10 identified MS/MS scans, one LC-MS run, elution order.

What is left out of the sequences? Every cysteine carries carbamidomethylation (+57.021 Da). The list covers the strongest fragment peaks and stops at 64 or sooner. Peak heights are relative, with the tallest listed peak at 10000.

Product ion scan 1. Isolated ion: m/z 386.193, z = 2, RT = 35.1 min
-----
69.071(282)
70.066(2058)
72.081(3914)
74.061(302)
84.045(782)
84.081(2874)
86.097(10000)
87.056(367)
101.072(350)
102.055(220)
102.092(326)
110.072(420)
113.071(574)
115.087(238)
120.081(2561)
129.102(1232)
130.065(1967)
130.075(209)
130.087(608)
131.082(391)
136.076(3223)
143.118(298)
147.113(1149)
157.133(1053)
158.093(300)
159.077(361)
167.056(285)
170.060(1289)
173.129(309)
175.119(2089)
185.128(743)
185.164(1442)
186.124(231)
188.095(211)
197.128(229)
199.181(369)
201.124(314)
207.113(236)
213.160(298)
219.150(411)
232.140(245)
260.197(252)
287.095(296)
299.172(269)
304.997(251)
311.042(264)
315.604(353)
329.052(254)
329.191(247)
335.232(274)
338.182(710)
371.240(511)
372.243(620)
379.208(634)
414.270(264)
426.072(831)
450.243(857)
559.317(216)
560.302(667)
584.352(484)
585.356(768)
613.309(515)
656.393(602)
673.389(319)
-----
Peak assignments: 136.076: immonium Y | 120.081: immonium F | 175.119: y1 | 450.243: y4 | 379.208: y3 | 613.309: y5 | 131.082: a2 | 159.077: b2 | 74.061: immonium T | 158.093: y1-NH3 | 232.140: y2
Plausible peptides:
* GTYAFGR, good
Mods: none
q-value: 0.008
Precursor neutral mass: 770.371 Da

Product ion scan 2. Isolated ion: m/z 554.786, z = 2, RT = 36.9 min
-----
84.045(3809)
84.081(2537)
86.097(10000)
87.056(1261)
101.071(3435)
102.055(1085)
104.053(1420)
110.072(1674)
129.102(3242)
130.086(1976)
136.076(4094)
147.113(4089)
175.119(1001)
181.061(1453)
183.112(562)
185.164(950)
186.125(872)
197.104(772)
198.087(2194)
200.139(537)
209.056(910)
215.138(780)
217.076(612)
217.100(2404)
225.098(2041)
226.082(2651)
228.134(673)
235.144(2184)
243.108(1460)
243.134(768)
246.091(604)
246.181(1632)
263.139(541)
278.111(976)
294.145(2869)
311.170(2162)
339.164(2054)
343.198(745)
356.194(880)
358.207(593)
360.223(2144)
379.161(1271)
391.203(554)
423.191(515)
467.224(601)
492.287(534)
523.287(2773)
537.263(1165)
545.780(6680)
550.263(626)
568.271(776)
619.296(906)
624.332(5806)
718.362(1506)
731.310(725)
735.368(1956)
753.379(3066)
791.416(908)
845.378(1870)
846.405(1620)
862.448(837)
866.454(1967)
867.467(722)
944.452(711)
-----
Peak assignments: 86.097: immonium L/I | 545.780: prec-H2O 2+ | 624.332: y5 | 136.076: immonium Y | 147.113: y1 | 84.045: immonium E-H2O | 101.071: a1 | 129.102: y1-H2O | 753.379: y6 | 523.287: y4 | 226.082: b2-NH3 | 84.081: immonium K-NH3 | 360.223: y3 | 339.164: b3-NH3 | 225.098: b2-H2O | 130.086: y1-NH3 | 866.454: y7 | 735.368: y6-H2O | 845.378: b7-H2O | 246.181: y2 | 243.108: b2 | 379.161: internal TYN | 87.056: immonium N | 102.055: immonium E | 278.111: internal YN | 356.194: b3 | 215.138: internal LE-CO | 568.271: b5-H2O | 243.134: internal LE | 343.198: y3-NH3 | 944.452: b8-H2O | 228.134: internal NL | 467.224: b4-H2O | 200.139: internal NL-CO
Plausible peptides:
* QNLETYNVK, firm
Mods: none
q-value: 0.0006
Precursor neutral mass: 1107.557 Da

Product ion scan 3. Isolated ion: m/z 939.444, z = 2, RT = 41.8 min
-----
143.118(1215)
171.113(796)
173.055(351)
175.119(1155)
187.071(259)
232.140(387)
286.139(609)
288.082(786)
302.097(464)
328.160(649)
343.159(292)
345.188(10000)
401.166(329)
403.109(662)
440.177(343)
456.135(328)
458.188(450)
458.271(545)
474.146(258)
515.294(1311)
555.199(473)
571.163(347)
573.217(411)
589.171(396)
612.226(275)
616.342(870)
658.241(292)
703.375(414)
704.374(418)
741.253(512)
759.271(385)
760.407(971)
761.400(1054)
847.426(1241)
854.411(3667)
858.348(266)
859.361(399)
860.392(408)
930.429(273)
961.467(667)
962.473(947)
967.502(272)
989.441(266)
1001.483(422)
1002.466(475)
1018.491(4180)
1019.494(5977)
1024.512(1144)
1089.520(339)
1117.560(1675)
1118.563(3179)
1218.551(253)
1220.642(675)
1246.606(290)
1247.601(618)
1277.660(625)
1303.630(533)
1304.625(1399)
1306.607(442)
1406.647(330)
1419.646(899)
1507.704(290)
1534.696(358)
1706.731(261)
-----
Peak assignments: 1018.491: y8 | 175.119: y1 | 860.392: b8 | 1089.520: y9 | 1406.647: y12 | 1507.704: y13 | 930.429: prec-H2O 2+ | 989.441: b9 | 1218.551: y10
Plausible peptides:
* ELQTTSEAEQQTELDR, good
Mods: none
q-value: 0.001
Precursor neutral mass: 1876.873 Da

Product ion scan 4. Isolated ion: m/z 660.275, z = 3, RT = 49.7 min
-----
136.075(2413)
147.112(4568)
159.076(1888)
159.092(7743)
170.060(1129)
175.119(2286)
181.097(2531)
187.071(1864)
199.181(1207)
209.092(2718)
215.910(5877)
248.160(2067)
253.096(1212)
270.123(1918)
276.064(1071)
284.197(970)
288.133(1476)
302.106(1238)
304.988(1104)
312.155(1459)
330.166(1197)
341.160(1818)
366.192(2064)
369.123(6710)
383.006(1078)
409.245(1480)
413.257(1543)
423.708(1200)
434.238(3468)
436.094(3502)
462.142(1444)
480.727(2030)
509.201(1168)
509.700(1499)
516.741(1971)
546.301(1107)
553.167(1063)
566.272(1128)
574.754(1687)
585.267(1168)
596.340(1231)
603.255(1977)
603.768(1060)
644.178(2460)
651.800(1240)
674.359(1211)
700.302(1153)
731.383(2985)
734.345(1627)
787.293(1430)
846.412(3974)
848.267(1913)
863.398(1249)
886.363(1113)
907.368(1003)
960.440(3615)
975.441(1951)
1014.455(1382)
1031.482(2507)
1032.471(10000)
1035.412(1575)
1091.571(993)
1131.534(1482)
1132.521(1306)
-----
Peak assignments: 1032.471: y10 | 159.092: immonium W | 369.123: b3-H2O | 147.112: y1 | 846.412: y8 | 436.094: internal CCD | 731.383: y7 | 209.092: b2-H2O | 644.178: b5-H2O | 136.075: immonium Y | 366.192: y7 2+ | 516.741: y10 2+ | 975.441: y9 | 848.267: b6 | 159.076: internal GE-CO | 187.071: internal GE | 1131.534: y11 | 409.245: y3 | 462.142: internal CDW | 1014.455: y10-H2O | 674.359: y6 | 423.708: y8 2+ | 566.272: y11 2+ | 546.301: y4 | 276.064: internal CD
Plausible peptides:
* EPCCDWVGEDGAGHYVK, firm
Mods: only the fixed ones
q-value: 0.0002
Precursor neutral mass: 1977.803 Da

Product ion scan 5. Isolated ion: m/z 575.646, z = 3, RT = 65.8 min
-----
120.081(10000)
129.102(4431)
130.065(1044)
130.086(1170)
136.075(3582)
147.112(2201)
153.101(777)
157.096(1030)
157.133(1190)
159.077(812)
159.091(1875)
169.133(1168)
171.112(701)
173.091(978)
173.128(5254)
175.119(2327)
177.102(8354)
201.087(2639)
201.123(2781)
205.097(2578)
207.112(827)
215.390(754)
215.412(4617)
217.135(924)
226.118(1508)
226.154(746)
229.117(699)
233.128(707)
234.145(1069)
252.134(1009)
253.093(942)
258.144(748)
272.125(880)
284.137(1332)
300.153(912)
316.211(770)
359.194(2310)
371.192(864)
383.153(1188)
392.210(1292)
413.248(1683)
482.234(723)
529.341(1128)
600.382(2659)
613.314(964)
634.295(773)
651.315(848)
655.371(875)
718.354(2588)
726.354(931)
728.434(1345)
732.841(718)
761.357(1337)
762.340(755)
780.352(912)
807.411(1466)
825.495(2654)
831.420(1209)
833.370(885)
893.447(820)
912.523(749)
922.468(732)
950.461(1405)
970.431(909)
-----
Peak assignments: 600.382: y5 | 825.495: y7 | 201.087: b2 | 175.119: y1 | 413.248: y7 2+ | 728.434: y6 | 383.153: b4-H2O | 529.341: y4 | 173.091: a2 | 613.314: b6 | 272.125: b3 | 912.523: y8 | 482.234: b5-H2O
Plausible peptides:
* EAAEVIAESPQALQLR, firm
Mods: none
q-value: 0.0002
Precursor neutral mass: 1723.916 Da

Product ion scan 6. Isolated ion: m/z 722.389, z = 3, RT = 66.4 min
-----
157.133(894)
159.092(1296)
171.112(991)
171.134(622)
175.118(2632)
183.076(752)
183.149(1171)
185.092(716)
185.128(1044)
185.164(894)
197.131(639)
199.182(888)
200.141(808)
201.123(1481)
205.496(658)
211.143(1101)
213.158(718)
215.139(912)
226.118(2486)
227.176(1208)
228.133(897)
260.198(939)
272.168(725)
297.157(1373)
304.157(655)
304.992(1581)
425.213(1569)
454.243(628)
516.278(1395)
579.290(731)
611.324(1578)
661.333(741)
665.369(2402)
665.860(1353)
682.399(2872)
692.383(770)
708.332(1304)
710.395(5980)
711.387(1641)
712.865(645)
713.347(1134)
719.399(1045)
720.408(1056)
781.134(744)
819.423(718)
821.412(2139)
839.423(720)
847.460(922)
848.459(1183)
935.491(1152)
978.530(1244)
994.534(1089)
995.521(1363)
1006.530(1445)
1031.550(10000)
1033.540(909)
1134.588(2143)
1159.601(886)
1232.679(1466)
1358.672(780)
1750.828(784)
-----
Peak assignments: 1031.550: y8 | 710.395: b7 | 682.399: a7 | 175.118: y1 | 226.118: y3 2+ | 1134.588: b11 | 821.412: y6 | 611.324: b6 | 425.213: internal PQAQ | 1006.530: b10 | 516.278: y8 2+ | 297.157: b6-H2O 2+ | 708.332: y5 | 227.176: internal LI | 183.149: internal PL-CO | 935.491: b9 | 211.143: internal PL | 720.408: b14-H2O 2+ | 1033.540: y18 2+ | 199.182: internal LI-CO | 1159.601: y9 | 692.383: b7-H2O | 579.290: y4 | 185.092: internal PS | 304.157: y2
Plausible peptides:
* VGRPSNVPQAQPLIEQFER, firm
Mods: none
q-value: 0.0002
Precursor neutral mass: 2164.145 Da

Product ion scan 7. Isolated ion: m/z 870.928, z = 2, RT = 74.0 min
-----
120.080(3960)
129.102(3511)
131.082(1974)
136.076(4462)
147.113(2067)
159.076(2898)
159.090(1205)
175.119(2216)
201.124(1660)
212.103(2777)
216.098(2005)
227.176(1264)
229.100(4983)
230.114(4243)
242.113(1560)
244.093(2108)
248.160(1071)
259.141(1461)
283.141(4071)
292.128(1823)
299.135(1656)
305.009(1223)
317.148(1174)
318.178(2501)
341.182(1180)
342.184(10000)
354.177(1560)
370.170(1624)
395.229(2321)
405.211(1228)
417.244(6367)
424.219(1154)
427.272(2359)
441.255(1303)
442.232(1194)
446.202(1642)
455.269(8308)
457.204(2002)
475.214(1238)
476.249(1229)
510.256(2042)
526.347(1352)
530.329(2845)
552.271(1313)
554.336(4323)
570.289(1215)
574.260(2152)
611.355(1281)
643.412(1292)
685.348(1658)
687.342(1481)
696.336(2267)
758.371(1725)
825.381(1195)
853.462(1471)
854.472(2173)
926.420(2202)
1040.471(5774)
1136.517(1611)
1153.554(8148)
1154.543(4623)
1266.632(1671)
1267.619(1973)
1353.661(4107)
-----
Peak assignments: 1153.554: y9 | 1040.471: y8 | 1353.661: y11 | 120.080: immonium F | 129.102: y1-H2O | 159.076: b2 | 395.229: y3 | 696.336: y5 | 926.420: y7 | 147.113: y1 | 510.256: y4 | 457.204: b5-H2O | 131.082: a2 | 1266.632: y10 | 299.135: internal TQS-H2O | 370.170: b4-H2O | 1136.517: y9-NH3 | 242.113: b3-H2O | 475.214: b5 | 570.289: b6-H2O | 159.090: immonium W | 825.381: y6 | 317.148: internal TQS | 248.160: y2
Plausible peptides:
* SATQSIINTEWDFTK, firm
Mods: none
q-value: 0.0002
Precursor neutral mass: 1739.841 Da

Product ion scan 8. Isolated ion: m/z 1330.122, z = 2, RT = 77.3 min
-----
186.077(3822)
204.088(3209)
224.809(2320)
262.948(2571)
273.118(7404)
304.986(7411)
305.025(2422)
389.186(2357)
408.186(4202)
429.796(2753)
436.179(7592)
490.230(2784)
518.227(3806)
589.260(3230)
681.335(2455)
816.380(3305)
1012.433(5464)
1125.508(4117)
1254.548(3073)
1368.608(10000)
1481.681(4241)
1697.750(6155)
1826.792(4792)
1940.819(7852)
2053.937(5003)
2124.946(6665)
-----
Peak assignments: 1368.608: y11 | 1940.819: y16 | 436.179: b4 | 273.118: b3 | 2124.946: y18 | 1697.750: y14 | 1012.433: y8 | 2053.937: y17 | 1826.792: y15 | 1481.681: y12 | 1125.508: y9 | 816.380: b8-NH3 | 589.260: b6-NH3 | 1254.548: y10 | 681.335: y5
Plausible peptides:
* TGNYVALNESEINELSDEEYELK, good
Mods: none
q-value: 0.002
Precursor neutral mass: 2658.229 Da

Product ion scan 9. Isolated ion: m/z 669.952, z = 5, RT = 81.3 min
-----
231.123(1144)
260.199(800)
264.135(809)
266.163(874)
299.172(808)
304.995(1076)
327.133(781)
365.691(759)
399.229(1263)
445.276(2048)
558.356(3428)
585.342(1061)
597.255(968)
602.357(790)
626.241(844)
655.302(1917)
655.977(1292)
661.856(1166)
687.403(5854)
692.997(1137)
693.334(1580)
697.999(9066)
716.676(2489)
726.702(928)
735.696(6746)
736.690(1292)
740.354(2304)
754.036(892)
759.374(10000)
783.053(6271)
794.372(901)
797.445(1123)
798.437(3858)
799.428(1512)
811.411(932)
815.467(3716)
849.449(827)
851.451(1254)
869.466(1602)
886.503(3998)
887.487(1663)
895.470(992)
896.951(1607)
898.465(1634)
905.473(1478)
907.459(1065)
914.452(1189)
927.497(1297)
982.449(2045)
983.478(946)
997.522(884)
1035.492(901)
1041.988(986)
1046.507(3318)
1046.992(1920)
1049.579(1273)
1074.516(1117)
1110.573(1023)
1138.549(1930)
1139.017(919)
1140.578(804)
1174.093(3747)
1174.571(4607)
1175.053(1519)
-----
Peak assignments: 759.374: b20 3+ | 697.999: b18 3+ | 735.696: b19 3+ | 783.053: b21 3+ | 687.403: y6 | 886.503: y8 | 798.437: y7-NH3 | 1174.093: b21 2+ | 815.467: y7 | 558.356: y5 | 1046.507: b18 2+ | 445.276: y4 | 982.449: b17 2+ | 1138.549: b20 2+ | 655.302: b17 3+ | 869.466: y8-NH3 | 399.229: y7-H2O 2+ | 797.445: y7-H2O | 266.163: b2 | 299.172: internal LNA | 260.199: y2
Plausible peptides:
* KHEAFESDLAAHQDRVEQIAAIAQELNALK, good
Mods: none
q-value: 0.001
Precursor neutral mass: 3344.724 Da

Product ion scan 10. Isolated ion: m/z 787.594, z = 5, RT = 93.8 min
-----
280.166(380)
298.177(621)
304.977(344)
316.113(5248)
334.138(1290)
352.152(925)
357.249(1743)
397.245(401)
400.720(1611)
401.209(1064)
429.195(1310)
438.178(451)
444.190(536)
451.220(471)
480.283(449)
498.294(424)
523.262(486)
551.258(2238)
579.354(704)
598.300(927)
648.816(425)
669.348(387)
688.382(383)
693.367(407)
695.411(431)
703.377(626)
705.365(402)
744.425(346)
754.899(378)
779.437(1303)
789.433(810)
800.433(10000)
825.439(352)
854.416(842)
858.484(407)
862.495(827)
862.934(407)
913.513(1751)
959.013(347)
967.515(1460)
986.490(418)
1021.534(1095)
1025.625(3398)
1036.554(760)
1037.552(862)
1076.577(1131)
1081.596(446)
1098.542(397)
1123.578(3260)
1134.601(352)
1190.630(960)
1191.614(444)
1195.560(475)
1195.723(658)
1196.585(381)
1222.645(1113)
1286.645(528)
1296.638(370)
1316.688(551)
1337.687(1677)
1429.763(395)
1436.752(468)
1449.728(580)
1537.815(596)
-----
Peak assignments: 1337.687: b12 | 967.515: b9 | 1190.630: b11-H2O | 598.300: y10 2+ | 854.416: b8 | 1191.614: b11-NH3 | 648.816: y11 2+ | 862.934: y15 2+ | 705.365: y12 2+ | 1098.542: y9 | 669.348: b12 2+ | 754.899: y13 2+ | 1296.638: y11
Plausible peptides:
* IGHFAEAQILQEIGVDMIDESEVLTPADYTHHINK, good
Mods: none
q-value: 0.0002
Precursor neutral mass: 3932.934 Da

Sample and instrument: Enzymatic digestion was performed using trypsin. Instrument used: Q Exactive HF-X. Fragmentation used: HCD.